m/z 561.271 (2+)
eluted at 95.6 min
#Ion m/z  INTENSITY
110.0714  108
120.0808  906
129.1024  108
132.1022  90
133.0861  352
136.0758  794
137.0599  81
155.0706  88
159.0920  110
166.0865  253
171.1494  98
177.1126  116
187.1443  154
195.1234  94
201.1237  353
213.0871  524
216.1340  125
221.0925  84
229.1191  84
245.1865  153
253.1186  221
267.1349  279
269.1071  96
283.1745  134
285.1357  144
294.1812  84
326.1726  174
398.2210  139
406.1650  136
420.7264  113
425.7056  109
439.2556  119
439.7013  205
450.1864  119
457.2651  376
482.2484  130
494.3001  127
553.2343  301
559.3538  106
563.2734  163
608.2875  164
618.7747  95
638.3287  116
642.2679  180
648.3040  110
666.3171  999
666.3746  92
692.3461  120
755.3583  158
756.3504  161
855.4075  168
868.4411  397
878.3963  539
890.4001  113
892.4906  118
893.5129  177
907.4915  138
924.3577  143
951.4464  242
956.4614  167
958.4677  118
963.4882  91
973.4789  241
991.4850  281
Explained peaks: 166.0865 = y1 | 267.1349 = y2 | 958.4677 = y8 | 221.0925 = b2 | 855.4075 = b7 | 956.4614 = b8 | 120.0808 = immonium F | 136.0758 = immonium Y
Candidates, best first:
1) YGFMKEVTF - 95%
Chemical formula: C54H76N10O14S
Calculated monoisotopic mass: 1120.5263 Da
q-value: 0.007
Organism: Homo sapiens
Residues the ladder does not order: F3-V7

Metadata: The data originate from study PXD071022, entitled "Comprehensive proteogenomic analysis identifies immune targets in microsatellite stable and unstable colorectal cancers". The biological source of the sample is Homo sapiens. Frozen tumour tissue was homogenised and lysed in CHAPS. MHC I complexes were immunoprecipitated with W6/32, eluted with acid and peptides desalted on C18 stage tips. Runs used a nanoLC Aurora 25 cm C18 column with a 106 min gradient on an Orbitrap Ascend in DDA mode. Conditions of this sample: material: primary tumor tissue (colon); clinical group: colorectal adenocarcinoma; extract: HLA class I peptides (W6/32 immunoprecipitation). Digestion: none; peptides measured without protease treatment. The instrument was Orbitrap Ascend.